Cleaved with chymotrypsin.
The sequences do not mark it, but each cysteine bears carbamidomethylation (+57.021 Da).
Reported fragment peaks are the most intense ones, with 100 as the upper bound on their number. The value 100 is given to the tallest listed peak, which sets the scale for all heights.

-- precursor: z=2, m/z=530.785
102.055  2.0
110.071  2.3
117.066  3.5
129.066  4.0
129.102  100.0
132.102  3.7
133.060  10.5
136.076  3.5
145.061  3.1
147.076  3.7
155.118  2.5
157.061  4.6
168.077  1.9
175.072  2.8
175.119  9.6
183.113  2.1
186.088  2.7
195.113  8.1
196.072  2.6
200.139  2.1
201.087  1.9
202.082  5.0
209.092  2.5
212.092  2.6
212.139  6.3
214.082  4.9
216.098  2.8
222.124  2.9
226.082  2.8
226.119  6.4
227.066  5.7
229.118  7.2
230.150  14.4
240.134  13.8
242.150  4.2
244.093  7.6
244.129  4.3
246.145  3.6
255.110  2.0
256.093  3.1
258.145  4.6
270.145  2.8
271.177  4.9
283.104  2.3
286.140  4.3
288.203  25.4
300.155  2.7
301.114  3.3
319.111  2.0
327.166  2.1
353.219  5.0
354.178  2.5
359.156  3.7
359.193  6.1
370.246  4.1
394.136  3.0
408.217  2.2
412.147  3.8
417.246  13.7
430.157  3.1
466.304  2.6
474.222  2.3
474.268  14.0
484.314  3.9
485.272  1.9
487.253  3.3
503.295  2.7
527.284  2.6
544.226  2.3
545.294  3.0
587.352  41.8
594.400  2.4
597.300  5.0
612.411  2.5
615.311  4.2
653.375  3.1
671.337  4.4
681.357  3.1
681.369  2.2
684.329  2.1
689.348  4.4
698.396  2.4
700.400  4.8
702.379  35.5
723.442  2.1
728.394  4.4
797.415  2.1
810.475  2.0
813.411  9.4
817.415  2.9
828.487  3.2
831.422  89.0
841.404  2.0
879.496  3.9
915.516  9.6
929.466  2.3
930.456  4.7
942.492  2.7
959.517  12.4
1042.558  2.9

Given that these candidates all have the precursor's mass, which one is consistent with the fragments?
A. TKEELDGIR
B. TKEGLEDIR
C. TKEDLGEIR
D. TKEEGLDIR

C, TKEDLGEIR.

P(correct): 99%
Labelled peaks:
y7: 831.422
y5: 587.352
y6: 702.379
y2: 288.203
b2: 230.150
y4: 474.268
internal-KE-18: 240.134
y3: 417.246
y8: 959.517
y1: 175.119
y7-18: 813.411
internal-DL: 229.118
b2-18: 212.139
b3: 359.193
y2-17: 271.177
internal-KE: 258.145
internal-DLG: 286.140
y8-17: 942.492
internal-LGE: 300.155
b4: 474.222
imm(E): 102.055